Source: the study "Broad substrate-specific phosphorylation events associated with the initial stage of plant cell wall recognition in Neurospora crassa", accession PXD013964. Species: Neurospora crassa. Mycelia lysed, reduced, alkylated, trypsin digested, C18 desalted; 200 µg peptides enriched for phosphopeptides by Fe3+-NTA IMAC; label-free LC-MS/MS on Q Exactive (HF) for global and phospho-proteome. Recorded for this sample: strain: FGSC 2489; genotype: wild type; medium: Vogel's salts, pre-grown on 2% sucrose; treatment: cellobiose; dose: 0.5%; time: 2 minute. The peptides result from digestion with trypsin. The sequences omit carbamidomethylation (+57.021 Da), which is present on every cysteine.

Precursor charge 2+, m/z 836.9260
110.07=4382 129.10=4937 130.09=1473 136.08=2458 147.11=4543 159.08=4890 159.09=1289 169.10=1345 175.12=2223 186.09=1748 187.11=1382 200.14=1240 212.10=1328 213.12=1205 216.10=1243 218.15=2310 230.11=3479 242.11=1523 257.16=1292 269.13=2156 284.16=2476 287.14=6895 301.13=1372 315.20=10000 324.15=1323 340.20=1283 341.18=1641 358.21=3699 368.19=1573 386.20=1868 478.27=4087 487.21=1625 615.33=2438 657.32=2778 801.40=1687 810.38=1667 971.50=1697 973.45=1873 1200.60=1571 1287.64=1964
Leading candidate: TGAGVSTQGLWHYPAK
Confidence: almost certain
Formula: C76H113N21O22; Precursor mass error: +0.3 ppm; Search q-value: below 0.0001; Protein: Non-anchored cell wall protein 1 (ncw-1, Q1K5A2); Taxon: Neurospora crassa; Observed mass: 1671.837 Da; Stretches of unproven order: T1-G2, T7-Q8, G9-L10
Ion assignments:
110.07 imm. H
129.10 y1-H2O+
130.09 y1-NH3+
136.08 imm. Y
147.11 y1+
159.08 b2+
159.09 imm. W
169.10 int PA
186.09 int QG
187.11 int VS
200.14 y2-H2O+
212.10 b3-H2O+
218.15 y2+
230.11 b3+
269.13 b4-H2O+
287.14 b4+
301.13 int HY
315.20 y3+
324.15 int WH
358.21 a5+
368.19 b5-H2O+
386.20 b5+
478.27 y4+
487.21 int WHY
615.33 y5+
801.40 y6+
971.50 y8+
1200.60 y10+
1287.64 y11+